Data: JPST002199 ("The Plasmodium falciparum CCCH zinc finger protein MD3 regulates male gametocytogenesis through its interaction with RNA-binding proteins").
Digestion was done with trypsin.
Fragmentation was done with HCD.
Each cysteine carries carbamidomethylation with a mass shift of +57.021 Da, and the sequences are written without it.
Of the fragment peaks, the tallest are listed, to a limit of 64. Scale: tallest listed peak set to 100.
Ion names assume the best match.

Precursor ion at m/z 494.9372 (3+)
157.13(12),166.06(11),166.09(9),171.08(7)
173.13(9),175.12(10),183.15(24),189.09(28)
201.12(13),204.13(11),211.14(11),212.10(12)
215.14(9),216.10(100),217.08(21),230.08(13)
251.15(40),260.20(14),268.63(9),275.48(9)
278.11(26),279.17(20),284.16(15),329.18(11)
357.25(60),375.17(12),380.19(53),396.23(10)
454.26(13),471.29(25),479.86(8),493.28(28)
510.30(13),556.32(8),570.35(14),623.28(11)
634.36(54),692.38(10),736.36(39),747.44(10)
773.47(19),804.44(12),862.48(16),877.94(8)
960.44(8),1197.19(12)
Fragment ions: 260.20 = y(2)+; 357.25 = y(3)+; 471.29 = y(4)+; 634.36 = y(5)+; 747.44 = y(6)+; 862.48 = y(7)+; 251.15 = b(2)+; 380.19 = b(3)+; 493.28 = b(4)+; 736.36 = b(6)+; 454.26 = y(4)-NH3+; 375.17 = int(YNP)
Possible sequences:
#1 IHELQDIYNPIK - 99%
Modified residues: none
Molecular formula: C68H107N17O20
Calculated mass: 1481.7878 Da
Precursor mass error: +1.3 ppm
Intensity explained: 41%
Bonds covered: 9 of 11